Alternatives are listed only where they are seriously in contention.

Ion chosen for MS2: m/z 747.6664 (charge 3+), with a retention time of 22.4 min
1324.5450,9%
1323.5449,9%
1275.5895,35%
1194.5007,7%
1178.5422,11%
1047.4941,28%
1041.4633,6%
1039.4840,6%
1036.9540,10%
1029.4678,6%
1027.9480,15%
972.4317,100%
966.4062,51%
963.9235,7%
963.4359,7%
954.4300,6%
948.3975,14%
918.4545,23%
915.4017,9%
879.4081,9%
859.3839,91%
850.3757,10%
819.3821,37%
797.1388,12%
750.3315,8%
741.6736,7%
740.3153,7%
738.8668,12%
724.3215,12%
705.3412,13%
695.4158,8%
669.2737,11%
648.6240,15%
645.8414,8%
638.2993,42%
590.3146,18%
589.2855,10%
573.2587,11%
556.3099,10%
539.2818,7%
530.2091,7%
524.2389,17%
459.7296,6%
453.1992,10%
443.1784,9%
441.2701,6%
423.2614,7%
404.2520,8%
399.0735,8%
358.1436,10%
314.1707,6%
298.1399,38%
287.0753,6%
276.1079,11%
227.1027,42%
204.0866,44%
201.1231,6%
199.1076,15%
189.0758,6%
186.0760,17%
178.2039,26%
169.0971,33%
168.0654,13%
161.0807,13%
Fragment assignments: 169.0971 b2 | 199.1076 int(PE-CO) | 227.1027 int(PE) | 298.1399 b3 | 358.1436 int(EPM) | 404.2520 y3 | 443.1784 int(EPES) | 453.1992 int(PEPE) | 459.7296 y8^2 | 524.2389 b5 | 590.3146 y5 | 638.2993 y11^2 | 648.6240 y17^3 | 669.2737 int(PEPESE) | 705.3412 y6 | 750.3315 b7 | 819.3821 y7 | 850.3757 y15-H2O^2 | 859.3839 y15^2 | 918.4545 y8 | 948.3975 b9-H2O | 963.9235 y17-NH3^2 | 966.4062 b9 | 972.4317 y17^2 | 1027.9480 y18-H2O^2 | 1036.9540 y18^2 | 1047.4941 y9 | 1178.5422 y10 | 1194.5007 b11 | 1275.5895 y11 | 1323.5449 b12 | 1324.5450 b12+i
Best hit: APEPEPESEPMEVNDGEKEK
Reliability: confident
Not ruled out: -
Modifications: none
Error: -0.8 ppm
Bonds covered: 12 of 19
Protein match: STI1 domain-containing protein (LOC112284761, A0A2K1KAW2)
Location: 242-261
Residues whose order the peaks leave open: A1-P2, P4-E5, P6-E7, S8-E9, G16-E17, K18-K20

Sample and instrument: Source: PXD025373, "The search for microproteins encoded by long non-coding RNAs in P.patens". The specimen is from Physcomitrium patens. Peptidomic mass spectrometry of the moss Physcomitrella patens was used to validate translation of small open reading frames predicted in long non-coding RNAs. Recorded for this sample: material: gametophore; extract: endogenous peptides. Peptides analyzed as is, no protease digest. Mass spectrometer Q Exactive HF, fragmentation HCD.